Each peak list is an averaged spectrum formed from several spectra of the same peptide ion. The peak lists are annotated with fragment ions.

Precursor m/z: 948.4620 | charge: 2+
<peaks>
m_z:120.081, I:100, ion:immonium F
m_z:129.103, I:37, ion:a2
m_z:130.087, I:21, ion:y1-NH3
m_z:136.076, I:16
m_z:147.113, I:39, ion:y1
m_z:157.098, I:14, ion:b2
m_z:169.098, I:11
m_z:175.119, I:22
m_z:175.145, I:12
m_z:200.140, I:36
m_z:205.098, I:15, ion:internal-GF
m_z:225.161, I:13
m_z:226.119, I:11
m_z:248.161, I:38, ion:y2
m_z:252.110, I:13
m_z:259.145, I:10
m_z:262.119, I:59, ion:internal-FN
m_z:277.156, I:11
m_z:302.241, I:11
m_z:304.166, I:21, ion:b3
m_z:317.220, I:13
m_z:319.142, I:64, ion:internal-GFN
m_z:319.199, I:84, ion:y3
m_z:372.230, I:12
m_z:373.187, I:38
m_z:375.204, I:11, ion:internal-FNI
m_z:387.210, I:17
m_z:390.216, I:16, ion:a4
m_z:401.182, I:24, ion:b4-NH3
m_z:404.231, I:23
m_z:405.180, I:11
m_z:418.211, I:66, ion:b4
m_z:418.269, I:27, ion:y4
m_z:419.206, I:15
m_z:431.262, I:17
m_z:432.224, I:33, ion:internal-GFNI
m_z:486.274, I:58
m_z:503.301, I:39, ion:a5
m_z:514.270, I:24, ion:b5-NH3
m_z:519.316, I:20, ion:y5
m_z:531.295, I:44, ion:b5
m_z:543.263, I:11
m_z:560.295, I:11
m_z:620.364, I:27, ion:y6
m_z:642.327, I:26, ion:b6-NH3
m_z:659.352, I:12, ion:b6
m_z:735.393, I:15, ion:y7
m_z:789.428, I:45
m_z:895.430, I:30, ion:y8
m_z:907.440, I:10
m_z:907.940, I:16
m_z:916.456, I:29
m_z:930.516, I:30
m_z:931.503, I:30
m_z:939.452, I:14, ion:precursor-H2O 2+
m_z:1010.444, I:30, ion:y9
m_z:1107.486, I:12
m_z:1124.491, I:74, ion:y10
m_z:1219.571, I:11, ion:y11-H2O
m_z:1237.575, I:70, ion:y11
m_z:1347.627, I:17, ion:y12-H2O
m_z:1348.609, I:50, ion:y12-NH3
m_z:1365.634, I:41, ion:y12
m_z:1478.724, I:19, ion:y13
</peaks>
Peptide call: VGFNIQLNDC(cam)DTTVATK (confidence 99%)
Theoretical neutral mass: 1894.9095 Da
Share of listed intensity explained: 68%
Order not fixed by the main ion series: V1-G2

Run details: Material from Escherichia coli was analysed. Fragmentation = HCD.